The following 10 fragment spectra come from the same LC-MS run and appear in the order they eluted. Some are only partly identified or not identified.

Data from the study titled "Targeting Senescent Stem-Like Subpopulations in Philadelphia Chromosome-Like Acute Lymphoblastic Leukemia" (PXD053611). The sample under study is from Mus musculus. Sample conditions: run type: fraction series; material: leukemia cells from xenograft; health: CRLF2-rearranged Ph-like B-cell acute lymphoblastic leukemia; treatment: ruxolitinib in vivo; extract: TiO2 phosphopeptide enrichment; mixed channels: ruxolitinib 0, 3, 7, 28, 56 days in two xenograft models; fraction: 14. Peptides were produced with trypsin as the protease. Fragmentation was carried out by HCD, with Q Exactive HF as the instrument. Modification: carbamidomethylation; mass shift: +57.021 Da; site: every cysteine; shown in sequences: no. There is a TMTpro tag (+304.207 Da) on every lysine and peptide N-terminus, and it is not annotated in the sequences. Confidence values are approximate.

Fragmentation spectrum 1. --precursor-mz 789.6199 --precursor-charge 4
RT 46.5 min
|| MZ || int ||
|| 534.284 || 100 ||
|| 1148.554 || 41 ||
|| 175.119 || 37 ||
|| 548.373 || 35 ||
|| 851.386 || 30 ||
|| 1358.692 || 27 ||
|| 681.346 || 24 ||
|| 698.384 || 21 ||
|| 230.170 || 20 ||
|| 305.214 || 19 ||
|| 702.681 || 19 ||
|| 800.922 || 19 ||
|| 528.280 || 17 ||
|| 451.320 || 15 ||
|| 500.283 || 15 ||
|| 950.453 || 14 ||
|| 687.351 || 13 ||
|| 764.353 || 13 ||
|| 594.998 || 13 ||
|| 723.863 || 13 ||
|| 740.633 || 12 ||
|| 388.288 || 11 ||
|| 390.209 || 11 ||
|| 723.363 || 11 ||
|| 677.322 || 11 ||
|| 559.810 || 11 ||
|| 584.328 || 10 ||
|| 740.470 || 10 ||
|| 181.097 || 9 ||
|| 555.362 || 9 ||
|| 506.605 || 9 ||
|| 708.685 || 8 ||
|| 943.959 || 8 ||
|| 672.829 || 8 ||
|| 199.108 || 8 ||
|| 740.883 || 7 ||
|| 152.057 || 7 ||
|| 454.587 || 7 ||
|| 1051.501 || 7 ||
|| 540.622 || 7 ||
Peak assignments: y1 +R (175.119) | y3 +NT (390.209) | y6 +SAE (677.322) | y7 +S (764.353) | y8 +S (851.386) | y9 +V (950.453) | y10 +T (1051.501) | y11 +P (1148.554) | y13 +PL (1358.692) | b7(2+) (559.810) | b9(3+) +SR (454.587) | tag ion (305.214)
Candidate: LREQGTESRSS[Phospho]T[Phospho]PLPTVSSSAENTR via the M+1 peak (25%); LREQGTESRS[Phospho]ST[Phospho]PLPTVSSSAENTR via the M+1 peak (20%); LREQGTES[Phospho]RSST[Phospho]PLPTVSSSAENTR via the M+1 peak (15%); LREQGTESRS[Phospho]S[Phospho]TPLPTVSSSAENTR via the M+1 peak (5%)
Same sequence; the site is what is uncertain.

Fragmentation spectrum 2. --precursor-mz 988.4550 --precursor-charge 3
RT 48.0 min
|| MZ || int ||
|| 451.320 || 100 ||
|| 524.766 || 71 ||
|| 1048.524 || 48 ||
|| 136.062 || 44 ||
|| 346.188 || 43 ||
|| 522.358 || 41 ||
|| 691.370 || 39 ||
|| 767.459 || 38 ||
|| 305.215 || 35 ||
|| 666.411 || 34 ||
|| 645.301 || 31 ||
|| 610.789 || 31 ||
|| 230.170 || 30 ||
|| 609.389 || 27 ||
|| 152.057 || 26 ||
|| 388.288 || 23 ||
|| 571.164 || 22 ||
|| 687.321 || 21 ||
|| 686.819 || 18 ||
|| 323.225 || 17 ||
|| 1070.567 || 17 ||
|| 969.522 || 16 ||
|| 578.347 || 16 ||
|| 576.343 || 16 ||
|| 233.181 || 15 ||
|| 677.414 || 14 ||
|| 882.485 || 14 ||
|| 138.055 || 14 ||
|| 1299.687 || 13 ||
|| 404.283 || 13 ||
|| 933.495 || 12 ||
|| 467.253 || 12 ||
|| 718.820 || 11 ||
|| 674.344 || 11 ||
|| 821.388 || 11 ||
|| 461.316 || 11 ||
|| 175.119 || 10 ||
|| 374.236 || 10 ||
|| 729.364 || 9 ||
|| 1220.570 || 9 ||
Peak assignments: y1 +K (451.320) | y2 +A (522.358) | y3 +S (609.389) | y4 +G (666.411) | y5 +T (767.459) | y6 +D (882.485) | y7 +S (969.522) | y8 +T (1070.567) | b1 +R (461.316) | b2 +D (576.343) | b3 +D (691.370) | b3(2+) (346.188) | b5 +IE (933.495) | b5(2+) (467.253) | b6 +D (1048.524) | b6(2+) (524.766) | b8 +GD (1220.570) | b8(2+) (610.789) | b3-NH3 (674.344) | b9-H3PO4(2+) (645.301) | b10-H3PO4(2+) (718.820) | tag ion (305.215)
Candidate: RDDIEDGDS[Phospho]M[Oxidation]ISSATSDTGSAK via the M+1 peak (98%)
Elemental formula: C103[13C]14H195N28[15N]4O52PS; From protein: Protein polybromo-1 (Pbrm1, Q8BSQ9)

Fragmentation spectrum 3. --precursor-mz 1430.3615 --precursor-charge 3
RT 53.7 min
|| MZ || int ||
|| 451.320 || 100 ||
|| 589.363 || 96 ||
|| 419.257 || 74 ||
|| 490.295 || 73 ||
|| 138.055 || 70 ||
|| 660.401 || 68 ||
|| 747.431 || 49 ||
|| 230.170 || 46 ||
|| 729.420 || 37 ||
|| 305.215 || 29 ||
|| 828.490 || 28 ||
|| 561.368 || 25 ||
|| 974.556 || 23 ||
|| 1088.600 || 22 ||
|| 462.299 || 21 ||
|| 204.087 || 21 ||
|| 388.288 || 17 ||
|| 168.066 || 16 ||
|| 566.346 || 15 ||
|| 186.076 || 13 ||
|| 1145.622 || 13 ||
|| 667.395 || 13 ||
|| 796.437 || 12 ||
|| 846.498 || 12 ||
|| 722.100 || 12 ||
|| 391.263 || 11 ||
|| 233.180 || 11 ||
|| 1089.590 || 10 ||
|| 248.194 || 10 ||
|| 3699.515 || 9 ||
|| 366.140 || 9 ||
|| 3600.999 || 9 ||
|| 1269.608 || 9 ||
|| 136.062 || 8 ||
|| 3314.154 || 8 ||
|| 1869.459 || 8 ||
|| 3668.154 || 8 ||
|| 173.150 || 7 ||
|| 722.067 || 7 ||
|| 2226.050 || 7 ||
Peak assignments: y1 +K (451.320) | y2 +D (566.346) | y3 +T (667.395) | y4 +E (796.437) | y9 (1269.608) | b1 +N (419.257) | b2 +A (490.295) | b3 +V (589.363) | b4 +A (660.401) | b5 +S (747.431) | b6 +V (846.498) | b7 +Q (974.556) | b8 +N (1088.600) | b9 +G (1145.622) | b5-H2O (729.420) | b6-H2O (828.490) | a1 (391.263) | a2 (462.299) | a3 (561.368) | tag ion (305.215)
Candidate: NAVASVQNGPGGGTSSSSIGNASKS[Phospho]DESGAEETDK via the M+1 peak (15%); NAVASVQNGPGGGTS[Phospho]SSSIGNASKSDESGAEETDK via the M+1 peak (15%); NAVASVQNGPGGGTSSSSIGNAS[Phospho]KSDESGAEETDK via the M+1 peak (15%); NAVASVQNGPGGGTSSS[Phospho]SIGNASKSDESGAEETDK via the M+1 peak (15%)
Same sequence; the site is what is uncertain.

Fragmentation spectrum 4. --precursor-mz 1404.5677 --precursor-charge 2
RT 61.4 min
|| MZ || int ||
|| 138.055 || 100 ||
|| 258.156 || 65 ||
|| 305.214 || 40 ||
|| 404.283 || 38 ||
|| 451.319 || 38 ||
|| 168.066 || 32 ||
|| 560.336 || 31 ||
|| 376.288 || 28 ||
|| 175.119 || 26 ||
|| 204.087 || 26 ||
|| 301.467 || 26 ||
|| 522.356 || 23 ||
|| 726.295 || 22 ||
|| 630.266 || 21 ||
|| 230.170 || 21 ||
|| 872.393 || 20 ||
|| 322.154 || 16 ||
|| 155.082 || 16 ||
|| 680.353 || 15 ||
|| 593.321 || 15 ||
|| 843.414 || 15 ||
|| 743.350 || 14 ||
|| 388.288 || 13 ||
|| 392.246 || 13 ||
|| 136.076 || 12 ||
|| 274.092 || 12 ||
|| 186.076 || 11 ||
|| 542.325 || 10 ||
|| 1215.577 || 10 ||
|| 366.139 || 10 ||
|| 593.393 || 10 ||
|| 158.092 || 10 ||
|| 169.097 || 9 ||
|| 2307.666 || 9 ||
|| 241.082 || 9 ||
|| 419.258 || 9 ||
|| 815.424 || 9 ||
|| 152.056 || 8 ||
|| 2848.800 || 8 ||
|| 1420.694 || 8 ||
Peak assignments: y1 +R (175.119) | y2 +M[Oxidation] (322.154) | b1 +S (392.246) | b3 +NS (593.321) | b4 +S (680.353) | b5 +Y (843.414) | b9 (1215.577) | y1-NH3 (158.092) | y2-CH4SO (258.156) | y5-CH4SO (630.266) | y6-CH4SO (743.350) | y7-CH4SO (872.393) | a5 (815.424) | imm Y (136.076) | tag ion (305.214)
Candidate: SNSSYLGSDEMGS[Phospho]GDELPCDM[Oxidation]R via the M+1 peak (80%); SNSSYLGS[Phospho]DEMGSGDELPCDM[Oxidation]R via the M+1 peak (5%)
Same sequence; the site is what is uncertain.
From protein: Phosphatidylinositol 3,4,5-trisphosphate-dependent Rac exchanger 1 protein (Prex1, Q69ZK0)

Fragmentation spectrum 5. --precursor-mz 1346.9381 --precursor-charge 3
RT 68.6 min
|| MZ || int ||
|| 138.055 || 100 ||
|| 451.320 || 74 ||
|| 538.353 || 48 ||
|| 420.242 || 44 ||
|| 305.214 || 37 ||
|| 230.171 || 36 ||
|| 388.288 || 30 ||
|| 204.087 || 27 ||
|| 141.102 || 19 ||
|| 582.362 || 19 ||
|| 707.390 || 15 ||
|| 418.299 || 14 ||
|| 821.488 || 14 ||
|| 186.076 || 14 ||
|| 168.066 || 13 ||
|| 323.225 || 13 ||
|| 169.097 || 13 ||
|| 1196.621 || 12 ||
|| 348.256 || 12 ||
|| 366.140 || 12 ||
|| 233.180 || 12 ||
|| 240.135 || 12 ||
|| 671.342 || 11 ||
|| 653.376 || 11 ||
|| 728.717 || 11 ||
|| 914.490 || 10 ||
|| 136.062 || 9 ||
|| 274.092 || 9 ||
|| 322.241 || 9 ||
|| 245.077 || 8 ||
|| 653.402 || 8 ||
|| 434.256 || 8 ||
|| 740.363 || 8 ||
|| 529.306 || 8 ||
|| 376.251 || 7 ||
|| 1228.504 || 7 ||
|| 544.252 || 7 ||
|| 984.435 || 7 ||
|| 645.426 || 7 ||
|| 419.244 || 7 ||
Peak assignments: y1 +K (451.320) | y2 +S (538.353) | y3 +D (653.376) | y5 +NF (914.490) | y8 +PGQ (1196.621) | b1 +D (420.242) | b3 +HN (671.342) | b4-H3PO4 (740.363) | b6-H3PO4 (984.435) | b8-H3PO4 (1228.504) | a2 (529.306) | internal-PGQNF (544.252) | tag ion (305.214)
Candidate: DHNS[Phospho]EDEDEDKYADDIDM[Oxidation]PGQNFDSK via the M+1 peak (85%)
Elemental formula: C147[13C]21H253N36[15N]6O68PS; From protein: Pre-mRNA-splicing factor SLU7 (Slu7, Q8BHJ9)

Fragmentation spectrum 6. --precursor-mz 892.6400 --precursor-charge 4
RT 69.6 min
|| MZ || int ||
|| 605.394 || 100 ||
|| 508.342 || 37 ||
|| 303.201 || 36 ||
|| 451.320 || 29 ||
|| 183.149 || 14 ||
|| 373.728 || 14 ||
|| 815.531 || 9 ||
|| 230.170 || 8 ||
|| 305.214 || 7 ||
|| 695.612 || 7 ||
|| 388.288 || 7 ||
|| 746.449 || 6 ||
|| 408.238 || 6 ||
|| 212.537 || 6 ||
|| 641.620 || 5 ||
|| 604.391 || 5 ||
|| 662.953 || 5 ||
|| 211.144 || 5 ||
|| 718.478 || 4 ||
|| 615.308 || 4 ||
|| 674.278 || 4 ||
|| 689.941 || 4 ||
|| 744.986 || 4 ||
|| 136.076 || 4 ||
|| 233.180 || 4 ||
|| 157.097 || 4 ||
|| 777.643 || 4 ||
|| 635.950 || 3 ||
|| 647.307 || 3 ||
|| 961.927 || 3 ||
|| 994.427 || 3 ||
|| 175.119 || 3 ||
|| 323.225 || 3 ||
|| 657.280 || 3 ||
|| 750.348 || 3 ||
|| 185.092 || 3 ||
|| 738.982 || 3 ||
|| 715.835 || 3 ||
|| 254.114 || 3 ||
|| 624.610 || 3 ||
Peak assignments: y1 +K (451.320) | y2 +G (508.342) | y3 +P (605.394) | y3(2+) (303.201) | y4 +L (718.478) | y5 +P (815.531) | b4 (746.449) | b4(2+) (373.728) | b5-H3PO4(2+) (408.238) | b9-H3PO4(2+) (647.307) | b10-H3PO4(2+) (715.835) | internal-PL-CO (183.149) | internal-PL (211.144) | imm Y (136.076) | tag ion (305.214)
Candidate: GRLDS[Phospho]SEM[Oxidation]DHSENEDYTMSS[Phospho]PLPGK via the M+1 peak (45%); GRLDS[Phospho]SEM[Oxidation]DHSENEDYTMS[Phospho]SPLPGK via the M+1 peak (10%); GRLDS[Phospho]SEM[Oxidation]DHS[Phospho]ENEDYTMSSPLPGK via the M+1 peak (10%); GRLDS[Phospho]SEM[Oxidation]DHSENEDYT[Phospho]MSSPLPGK via the M+1 peak (5%)
Same sequence; the site is what is uncertain.

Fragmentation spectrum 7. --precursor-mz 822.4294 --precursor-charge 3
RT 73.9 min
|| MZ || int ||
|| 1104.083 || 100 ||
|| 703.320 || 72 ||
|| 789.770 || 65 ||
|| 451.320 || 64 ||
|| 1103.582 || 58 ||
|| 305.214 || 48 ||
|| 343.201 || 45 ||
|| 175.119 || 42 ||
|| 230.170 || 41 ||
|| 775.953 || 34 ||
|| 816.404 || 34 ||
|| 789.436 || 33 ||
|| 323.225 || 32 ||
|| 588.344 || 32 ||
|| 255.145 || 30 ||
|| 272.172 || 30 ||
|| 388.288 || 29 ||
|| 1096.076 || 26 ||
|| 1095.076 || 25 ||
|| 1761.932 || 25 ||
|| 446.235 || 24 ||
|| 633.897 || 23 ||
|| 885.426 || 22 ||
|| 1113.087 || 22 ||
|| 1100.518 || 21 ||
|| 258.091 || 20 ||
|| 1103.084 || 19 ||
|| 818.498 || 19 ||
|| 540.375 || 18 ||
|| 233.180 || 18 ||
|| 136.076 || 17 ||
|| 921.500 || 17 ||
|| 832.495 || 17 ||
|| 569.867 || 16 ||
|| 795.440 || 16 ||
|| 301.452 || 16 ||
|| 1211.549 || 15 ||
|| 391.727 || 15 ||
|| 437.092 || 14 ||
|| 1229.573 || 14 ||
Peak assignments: y1 +R (175.119) | y2 +P (272.172) | y4 +SS (446.235) | y6 +PC (703.320) | y7 +L (816.404) | b8(2+) (569.867) | b9(2+) +Q (633.897) | y2-NH3 (255.145) | y8-H3PO4 (885.426) | y10-H3PO4 (1100.518) | b3-NH3 (588.344) | b4-NH3(2+) (343.201) | b5-NH3(2+) (391.727) | b12-H3PO4(2+) (775.953) | b13-H3PO4(2+) (832.495) | b14-NH3(2+) (921.500) | precursor-H3PO4(3+) (789.436) | internal-PC (258.091) | tag ion (305.214) | precursor-H3PO4(3+) M+1 (789.770)
Candidate: GSRPPLILQSQS[Phospho]LPCSSPR via the M+1 peak (90%)
Elemental formula: C96[13C]7H176N29[15N]2O34PS; From protein: Nipped-B-like protein (Nipbl, Q6KCD5)

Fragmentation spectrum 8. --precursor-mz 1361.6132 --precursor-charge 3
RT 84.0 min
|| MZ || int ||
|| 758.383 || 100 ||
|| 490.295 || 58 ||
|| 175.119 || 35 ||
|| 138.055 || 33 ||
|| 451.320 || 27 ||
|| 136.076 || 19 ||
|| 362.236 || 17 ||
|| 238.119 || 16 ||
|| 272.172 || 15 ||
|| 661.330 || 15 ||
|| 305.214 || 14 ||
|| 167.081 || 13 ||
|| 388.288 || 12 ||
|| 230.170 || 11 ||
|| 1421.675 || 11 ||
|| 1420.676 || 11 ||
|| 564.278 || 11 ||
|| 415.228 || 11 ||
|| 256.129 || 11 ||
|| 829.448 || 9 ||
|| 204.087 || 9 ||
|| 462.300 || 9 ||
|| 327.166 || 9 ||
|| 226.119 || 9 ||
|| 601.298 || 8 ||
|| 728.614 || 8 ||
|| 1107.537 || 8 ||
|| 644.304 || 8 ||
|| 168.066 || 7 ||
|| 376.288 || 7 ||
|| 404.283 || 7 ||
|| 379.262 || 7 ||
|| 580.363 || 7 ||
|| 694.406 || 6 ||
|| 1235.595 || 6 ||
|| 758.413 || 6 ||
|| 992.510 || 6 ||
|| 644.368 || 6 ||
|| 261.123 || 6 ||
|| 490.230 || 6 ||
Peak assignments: y1 +R (175.119) | y4 +PYE (564.278) | y5 +P (661.330) | y6 +P (758.383) | b1 +G (362.236) | b2 +Q (490.295) | b4 +PG (644.368) | y5-NH3 (644.304) | a2 (462.300) | internal-QP (226.119) | internal-PSA-H2O (238.119) | internal-PSA (256.129) | internal-PY (261.123) | internal-PSAA (327.166) | internal-PSAAY (490.230) | imm Y (136.076) | tag ion (305.214)
Candidate: GQPGS[Phospho]AYDGTGQPSAAYLSMSQGAVAN[Deamidated]ANSTPPPYER (10%); GQPGS[Phospho]AYDGTGQPSAAYLSMSQGAVANAN[Deamidated]STPPPYER (10%); GQPGSAYDGTGQPSAAYLSMSQGAVANANST[Phospho]PPPYER via the M+1 peak (10%); GQPGSAY[Phospho]DGTGQPSAAYLSMSQGAVANANSTPPPYER via the M+1 peak (5%)

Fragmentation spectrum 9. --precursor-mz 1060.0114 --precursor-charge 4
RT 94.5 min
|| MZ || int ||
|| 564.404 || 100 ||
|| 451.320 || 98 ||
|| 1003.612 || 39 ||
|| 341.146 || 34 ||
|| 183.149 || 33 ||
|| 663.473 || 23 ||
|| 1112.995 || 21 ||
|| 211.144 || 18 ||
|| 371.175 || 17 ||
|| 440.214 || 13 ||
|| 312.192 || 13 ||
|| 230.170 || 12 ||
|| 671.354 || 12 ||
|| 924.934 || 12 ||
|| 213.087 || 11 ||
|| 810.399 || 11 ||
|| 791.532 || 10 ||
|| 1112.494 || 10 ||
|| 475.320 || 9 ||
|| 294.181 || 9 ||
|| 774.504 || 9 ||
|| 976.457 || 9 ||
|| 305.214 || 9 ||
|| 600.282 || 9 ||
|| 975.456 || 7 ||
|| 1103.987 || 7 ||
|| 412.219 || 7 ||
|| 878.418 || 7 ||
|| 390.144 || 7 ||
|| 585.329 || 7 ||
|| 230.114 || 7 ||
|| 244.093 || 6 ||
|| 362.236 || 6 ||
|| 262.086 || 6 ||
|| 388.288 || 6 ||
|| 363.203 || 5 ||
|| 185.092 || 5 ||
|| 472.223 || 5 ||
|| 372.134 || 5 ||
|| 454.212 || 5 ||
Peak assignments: y1 +K (451.320) | y2 +I (564.404) | y3 +V (663.473) | y4 +Q (791.532) | y6 +PD (1003.612) | b1 +G (362.236) | b2 +I (475.320) | y4-NH3 (774.504) | b8-H3PO4(2+) (585.329) | b10-H3PO4(2+) (671.354) | b12-H3PO4(2+) (810.399) | b14-H3PO4(2+) (924.934) | b17-H3PO4(2+) (1112.494) | internal-PI-CO (183.149) | internal-PD-CO (185.092) | internal-PI (211.144) | internal-PD (213.087) | internal-TQ (230.114) | internal-DQ (244.093) | internal-CT (262.086) | internal-PIT-H2O (294.181) | internal-PIT (312.192) | internal-QPD (341.146) | internal-PLC (371.175) | internal-CTQ-H2O (372.134) | internal-CTQ (390.144) | internal-PDQV (440.214) | internal-TPLC (472.223) | internal-PLCTQ (600.282) | tag ion (305.214) | b17-H3PO4(2+) M+1 (1112.995)
Candidate: GIHNFRAS[Phospho]GDYDNDCTNPITPLCTQPDQVIK via the M+2 peak (85%)
Elemental formula: C166[13C]14H283N46[15N]4O61PS2; From protein: WD repeat-containing protein 48 (Wdr48, Q8BH57)

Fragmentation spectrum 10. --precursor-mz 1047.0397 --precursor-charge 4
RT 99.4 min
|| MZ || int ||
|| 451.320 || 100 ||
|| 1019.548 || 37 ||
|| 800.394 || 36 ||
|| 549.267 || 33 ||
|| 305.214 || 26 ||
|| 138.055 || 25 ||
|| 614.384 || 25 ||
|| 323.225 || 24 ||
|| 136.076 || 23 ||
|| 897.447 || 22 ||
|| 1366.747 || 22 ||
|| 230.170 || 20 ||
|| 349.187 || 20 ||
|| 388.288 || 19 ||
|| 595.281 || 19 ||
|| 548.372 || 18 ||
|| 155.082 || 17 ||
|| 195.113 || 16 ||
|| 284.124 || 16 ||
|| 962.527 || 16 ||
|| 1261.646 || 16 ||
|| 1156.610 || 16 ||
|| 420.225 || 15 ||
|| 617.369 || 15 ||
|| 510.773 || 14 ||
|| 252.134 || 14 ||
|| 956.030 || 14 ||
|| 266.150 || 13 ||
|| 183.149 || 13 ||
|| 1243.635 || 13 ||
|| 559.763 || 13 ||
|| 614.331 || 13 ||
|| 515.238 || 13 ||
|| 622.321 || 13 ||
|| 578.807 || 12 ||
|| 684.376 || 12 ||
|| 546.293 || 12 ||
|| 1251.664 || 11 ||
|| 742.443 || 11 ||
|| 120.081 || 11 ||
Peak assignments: y1 +K (451.320) | y2 +Y (614.384) | y3 +Q (742.443) | y5 +GY (962.527) | y6 +G (1019.548) | y7 +H (1156.610) | y7(2+) (578.807) | y9 +PL (1366.747) | b8(2+) (559.763) | b9(2+) +A (595.281) | b3-H2O (617.369) | b7-H2O(2+) (515.238) | b8-H3PO4(2+) (510.773) | b9-H3PO4(2+) (546.293) | internal-PG (155.082) | internal-PP (195.113) | internal-PPG (252.134) | internal-PPA (266.150) | internal-PAD (284.124) | internal-PPPG (349.187) | internal-PGPPA (420.225) | internal-PPAPAD (549.267) | imm Y (136.076) | tag ion (305.214)
Candidate: RSSSSS[Phospho]AAASTPPPGPPAPADPLGYLPLHGGYQYK via the M+2 peak (25%); RSS[Phospho]SSSAAASTPPPGPPAPADPLGYLPLHGGYQYK via the M+2 peak (20%); RSSSS[Phospho]SAAASTPPPGPPAPADPLGYLPLHGGYQYK via the M+2 peak (20%); RS[Phospho]SSSSAAASTPPPGPPAPADPLGYLPLHGGYQYK via the M+2 peak (15%)
Same sequence; the site is what is uncertain.